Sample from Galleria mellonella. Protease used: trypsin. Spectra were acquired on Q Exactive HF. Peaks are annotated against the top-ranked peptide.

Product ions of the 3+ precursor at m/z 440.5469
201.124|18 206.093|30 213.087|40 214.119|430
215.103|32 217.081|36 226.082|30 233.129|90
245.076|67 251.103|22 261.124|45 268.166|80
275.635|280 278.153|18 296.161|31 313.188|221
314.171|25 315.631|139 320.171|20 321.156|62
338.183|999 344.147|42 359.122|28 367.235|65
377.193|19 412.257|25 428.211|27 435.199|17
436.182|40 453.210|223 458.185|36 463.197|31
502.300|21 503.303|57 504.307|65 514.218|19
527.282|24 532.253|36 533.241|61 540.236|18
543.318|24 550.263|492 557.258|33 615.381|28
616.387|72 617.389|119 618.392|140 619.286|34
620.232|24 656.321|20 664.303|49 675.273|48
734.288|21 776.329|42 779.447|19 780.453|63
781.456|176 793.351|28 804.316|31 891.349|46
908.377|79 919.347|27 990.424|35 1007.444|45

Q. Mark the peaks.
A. 338.183 = y(2), 453.210 = y(3), 550.263 = y(4), 275.635 = y(4)++, 664.303 = y(5), 793.351 = y(6), 908.377 = y(7), 1007.444 = y(8), 214.119 = b(2), 313.188 = b(3), 412.257 = b(4), 527.282 = b(5), 656.321 = b(6), 320.171 = y(2)-H2O, 321.156 = y(2)-NH3, 435.199 = y(3)-H2O, 436.182 = y(3)-NH3, 532.253 = y(4)-H2O, 533.241 = y(4)-NH3, 776.329 = y(6)-NH3, 891.349 = y(7)-NH3, 990.424 = y(8)-NH3, 296.161 = b(3)-NH3, 213.087 = PD internal, 215.103 = VD internal, 217.081 = DE-CO internal, 245.076 = DE internal, 314.171 = VVD internal, 344.147 = VDE internal, 359.122 = DEN internal, 428.211 = NVVD internal

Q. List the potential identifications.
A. VNVVDENPDYR [confident]

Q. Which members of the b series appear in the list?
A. b2, b3, b4, b5 and b6.

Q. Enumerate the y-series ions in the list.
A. y2, y3, y4, y5, y6, y7 and y8.